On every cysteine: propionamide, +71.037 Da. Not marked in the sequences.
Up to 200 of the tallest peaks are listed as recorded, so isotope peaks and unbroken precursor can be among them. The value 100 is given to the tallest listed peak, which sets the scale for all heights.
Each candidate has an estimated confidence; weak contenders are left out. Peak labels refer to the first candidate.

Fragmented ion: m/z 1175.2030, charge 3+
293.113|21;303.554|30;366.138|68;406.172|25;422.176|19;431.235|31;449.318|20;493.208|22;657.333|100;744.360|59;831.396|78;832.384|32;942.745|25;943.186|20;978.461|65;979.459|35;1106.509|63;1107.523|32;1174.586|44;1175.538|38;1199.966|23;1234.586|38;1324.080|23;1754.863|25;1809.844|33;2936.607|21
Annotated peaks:
ion	m/z
y6	657.333
y8	831.396
y9	978.461
y10	1106.509
y7	744.360
y11	1234.586
y9 M+1	979.459
y16	1809.844
y4	431.235
b3	406.172
y25++	1324.080
b4	493.208
Match: NYQSSSPLPTAGSSYSSPDYSLQQFSSPEGQAR (high)
PTMs: none | Molecular formula: C151H223N41O57 | Intensity explained: 58% | Backbone bonds with an ion: 11 of 32 | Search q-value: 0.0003 | Source protein: Tensin-1 (TNS1, Q9GLM4) | Organism: Bos taurus

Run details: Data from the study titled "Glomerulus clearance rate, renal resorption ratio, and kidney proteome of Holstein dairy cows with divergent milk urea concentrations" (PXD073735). The biological material was derived from Bos taurus. Experimental condition: strain: German Holstein; material: kidney cortex and medulla; medium: total mixed ration, 15% crude protein. Proteins were subjected to digestion with trypsin. Tandem mass spectra were obtained on Q Exactive HF.